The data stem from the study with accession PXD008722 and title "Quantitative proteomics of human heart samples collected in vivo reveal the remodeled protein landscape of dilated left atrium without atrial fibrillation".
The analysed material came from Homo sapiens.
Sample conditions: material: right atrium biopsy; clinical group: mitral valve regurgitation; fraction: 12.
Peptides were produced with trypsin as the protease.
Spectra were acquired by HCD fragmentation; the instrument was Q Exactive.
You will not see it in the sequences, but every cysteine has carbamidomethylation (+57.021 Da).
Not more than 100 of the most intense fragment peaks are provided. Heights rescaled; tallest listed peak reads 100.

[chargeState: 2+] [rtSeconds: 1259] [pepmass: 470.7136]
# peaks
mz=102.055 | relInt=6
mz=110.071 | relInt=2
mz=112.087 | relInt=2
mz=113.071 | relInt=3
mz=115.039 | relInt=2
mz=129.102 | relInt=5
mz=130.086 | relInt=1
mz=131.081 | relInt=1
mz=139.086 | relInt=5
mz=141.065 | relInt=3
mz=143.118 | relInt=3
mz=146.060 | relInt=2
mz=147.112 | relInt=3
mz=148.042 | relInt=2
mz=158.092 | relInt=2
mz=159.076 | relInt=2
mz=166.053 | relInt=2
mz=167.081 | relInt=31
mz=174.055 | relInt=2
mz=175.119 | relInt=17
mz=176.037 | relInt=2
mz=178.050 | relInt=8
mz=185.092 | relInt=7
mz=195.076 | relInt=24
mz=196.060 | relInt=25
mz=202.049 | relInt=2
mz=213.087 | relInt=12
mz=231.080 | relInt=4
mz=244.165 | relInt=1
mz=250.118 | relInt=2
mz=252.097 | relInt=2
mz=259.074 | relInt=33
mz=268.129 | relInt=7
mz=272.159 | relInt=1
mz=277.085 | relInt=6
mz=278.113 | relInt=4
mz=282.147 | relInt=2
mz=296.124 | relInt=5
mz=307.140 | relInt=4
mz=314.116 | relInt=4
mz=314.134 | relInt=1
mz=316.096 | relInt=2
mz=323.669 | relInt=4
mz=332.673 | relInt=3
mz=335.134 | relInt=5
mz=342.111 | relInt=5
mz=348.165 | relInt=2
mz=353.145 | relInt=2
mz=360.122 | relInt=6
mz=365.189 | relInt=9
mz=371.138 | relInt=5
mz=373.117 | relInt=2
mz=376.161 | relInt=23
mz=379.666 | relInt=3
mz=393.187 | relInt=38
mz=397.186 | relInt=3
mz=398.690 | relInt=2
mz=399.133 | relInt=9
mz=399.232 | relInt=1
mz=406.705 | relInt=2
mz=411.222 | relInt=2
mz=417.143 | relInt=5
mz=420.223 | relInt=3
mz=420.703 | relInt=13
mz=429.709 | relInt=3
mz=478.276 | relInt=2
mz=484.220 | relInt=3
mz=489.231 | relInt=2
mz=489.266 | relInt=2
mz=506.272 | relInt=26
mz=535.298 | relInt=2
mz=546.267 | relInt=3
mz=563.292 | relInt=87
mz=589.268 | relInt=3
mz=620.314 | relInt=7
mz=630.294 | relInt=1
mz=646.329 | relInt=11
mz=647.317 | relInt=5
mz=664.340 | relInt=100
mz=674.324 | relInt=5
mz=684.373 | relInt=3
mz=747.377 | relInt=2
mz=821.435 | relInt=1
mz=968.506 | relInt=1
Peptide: EM[Oxidation]TGIW[Dioxidation]R
Confidence: 0.60
Could also be: EM[Oxidation]TGLW[Dioxidation]R (0.30)
Peaks accounted for for the leading candidate: 102.055 (a1), 112.087 (imm(R-NH3)), 131.081 (int. TG-CO), 141.065 (int. TG-H2O), 158.092 (y1-NH3), 159.076 (int. TG), 175.119 (y1), 213.087 (b2-CH4SO), 259.074 (b2-H2O), 272.159 (int. TGI), 277.085 (b2), 282.147 (y4(2+)), 314.134 (b3-CH4SO), 323.669 (y5-H2O(2+)), 332.673 (y5(2+)), 360.122 (b3-H2O), 376.161 (y2-NH3), 393.187 (y2), 397.186 (y6-H2O(2+)), 417.143 (b4-H2O), 506.272 (y3), 546.267 (y4-NH3), 563.292 (y4), 646.329 (y5-H2O), 647.317 (y5-NH3), 664.340 (y5), 747.377 (y6-CH4SO)